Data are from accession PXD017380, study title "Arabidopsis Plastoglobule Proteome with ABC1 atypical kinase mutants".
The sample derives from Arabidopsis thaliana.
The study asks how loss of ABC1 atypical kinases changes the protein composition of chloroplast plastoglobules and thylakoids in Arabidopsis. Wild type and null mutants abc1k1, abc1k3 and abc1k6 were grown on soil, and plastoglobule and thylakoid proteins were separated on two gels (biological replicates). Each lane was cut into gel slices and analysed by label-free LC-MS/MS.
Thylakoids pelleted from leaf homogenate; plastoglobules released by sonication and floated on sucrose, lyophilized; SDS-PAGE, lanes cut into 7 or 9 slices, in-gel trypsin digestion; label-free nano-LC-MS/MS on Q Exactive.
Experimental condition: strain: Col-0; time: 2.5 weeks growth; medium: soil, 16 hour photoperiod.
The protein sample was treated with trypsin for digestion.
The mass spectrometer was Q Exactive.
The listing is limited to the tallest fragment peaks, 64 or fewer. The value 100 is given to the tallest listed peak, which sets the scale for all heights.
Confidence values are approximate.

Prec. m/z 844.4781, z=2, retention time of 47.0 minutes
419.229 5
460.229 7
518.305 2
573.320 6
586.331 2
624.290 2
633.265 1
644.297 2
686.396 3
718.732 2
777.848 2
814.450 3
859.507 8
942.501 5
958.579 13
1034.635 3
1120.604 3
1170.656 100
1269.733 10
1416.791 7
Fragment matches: [(419.229, "b4"), (518.305, "b5"), (859.507, "y7"), (958.579, "y8"), (1170.656, "y10"), (1269.733, "y11"), (1416.791, "y12")]
Putative peptide: SALFVPDVPFEVLVR
How sure: 0.90
Chemical formula: C81H126N18O21; Precursor error: +4.2 ppm; Backbone bonds with an ion: 5 of 14; Residues whose order the peaks leave open: S1-L3, P6-D7, P9-R15